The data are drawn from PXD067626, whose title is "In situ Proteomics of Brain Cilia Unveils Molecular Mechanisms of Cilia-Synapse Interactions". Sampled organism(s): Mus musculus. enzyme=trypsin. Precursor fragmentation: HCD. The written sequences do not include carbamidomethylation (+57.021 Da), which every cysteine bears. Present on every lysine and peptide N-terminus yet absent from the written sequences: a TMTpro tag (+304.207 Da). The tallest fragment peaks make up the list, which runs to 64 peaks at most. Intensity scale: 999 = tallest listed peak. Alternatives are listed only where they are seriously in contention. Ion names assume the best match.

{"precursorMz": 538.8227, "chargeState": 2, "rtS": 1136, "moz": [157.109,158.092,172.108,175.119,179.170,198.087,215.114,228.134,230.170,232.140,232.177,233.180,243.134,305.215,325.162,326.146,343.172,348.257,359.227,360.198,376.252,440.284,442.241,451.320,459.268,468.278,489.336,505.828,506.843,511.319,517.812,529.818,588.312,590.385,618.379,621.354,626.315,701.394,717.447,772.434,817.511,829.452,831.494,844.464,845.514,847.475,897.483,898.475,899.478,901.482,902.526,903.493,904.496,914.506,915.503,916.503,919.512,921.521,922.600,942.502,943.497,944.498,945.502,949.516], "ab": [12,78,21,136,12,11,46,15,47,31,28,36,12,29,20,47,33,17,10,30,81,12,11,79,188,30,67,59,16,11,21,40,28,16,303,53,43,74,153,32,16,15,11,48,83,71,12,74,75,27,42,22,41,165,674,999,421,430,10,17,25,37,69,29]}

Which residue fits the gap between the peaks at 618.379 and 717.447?
The difference is 99.068, which corresponds to valine (V), residue mass 99.068.

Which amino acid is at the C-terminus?
Arginine (R)

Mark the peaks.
{"157.109": "y1-H2O", "158.092": "y1-NH3", "175.119": "y1", "215.114": "y2-NH3", "232.140": "y2", "305.215": "intact tag", "343.172": "y3-NH3", "348.257": "a1", "360.198": "y3", "376.252": "b1", "442.241": "y4-NH3", "459.268": "y4", "489.336": "b2", "529.818": "prec-H2O^2+", "588.312": "y5", "590.385": "a3", "618.379": "b3", "701.394": "y6", "717.447": "b4", "817.511": "a5", "845.514": "b5", "902.526": "b6"}

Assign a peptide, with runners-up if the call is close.
ALEVQGR
Confidence in the match: firm, 99%

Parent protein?
ATP synthase F(1) complex catalytic subunit beta, mitochondrial (Atp5f1b, P56480), residues 85 to 91.